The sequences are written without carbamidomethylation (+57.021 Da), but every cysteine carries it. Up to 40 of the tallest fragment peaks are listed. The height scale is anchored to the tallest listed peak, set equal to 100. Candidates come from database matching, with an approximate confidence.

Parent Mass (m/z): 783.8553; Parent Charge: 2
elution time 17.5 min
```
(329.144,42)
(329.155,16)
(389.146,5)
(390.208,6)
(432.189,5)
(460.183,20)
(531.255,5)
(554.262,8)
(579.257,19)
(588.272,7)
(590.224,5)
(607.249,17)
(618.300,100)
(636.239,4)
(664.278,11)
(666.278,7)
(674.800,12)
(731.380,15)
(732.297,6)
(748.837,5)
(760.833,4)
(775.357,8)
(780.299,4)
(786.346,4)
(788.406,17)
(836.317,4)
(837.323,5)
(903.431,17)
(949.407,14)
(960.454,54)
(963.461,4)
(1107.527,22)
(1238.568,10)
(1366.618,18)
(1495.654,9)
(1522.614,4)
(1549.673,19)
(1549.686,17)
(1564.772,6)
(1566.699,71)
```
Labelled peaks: 329.144 [b3], 389.146 [int(EQM)], 390.208 [y3], 432.189 [a4], 460.183 [b4], 554.262 [y10^2+], 579.257 [a5], 590.224 [b5-17], 607.249 [b5], 618.300 [y5], 664.278 [b6], 674.800 [y12-18^2+], 731.380 [y6], 788.406 [y7], 836.317 [b8], 903.431 [y8], 949.407 [b9], 960.454 [y9], 1107.527 [y10], 1238.568 [y11], 1366.618 [y12], 1495.654 [y13], 1566.699 [p]
First choice: AEQMFGN(deam)GLPMNTR (0.99)
Calculated mass: 1565.6966 Da; Precursor mass error: -0.4 ppm; Share of listed intensity explained: 80%; Bonds covered: 10 of 13; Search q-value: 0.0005; From protein: Phosphate acetyltransferase (Amuc_1428, B2UKX7); Residues: 97-110; Residues the ladder does not order: P10-M11, N12-R14

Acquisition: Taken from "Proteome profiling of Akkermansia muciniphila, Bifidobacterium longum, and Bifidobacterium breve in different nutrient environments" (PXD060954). The sample under study is from Akkermansia muciniphila ATCC BAA-835. The study asks how glycans shape growth and protein expression of Akkermansia muciniphila, Bifidobacterium breve and Bifidobacterium longum in monoculture and pairwise co-culture. Cultures were grown anaerobically for 24 h in BHI base medium alone or with glucose + N-acetylglucosamine, mucin or arabinoxylan, with three biological replicates each, and analysed by label-free proteomics. Proteolytic enzyme: trypsin. Instrument for these spectra: timsTOF Pro.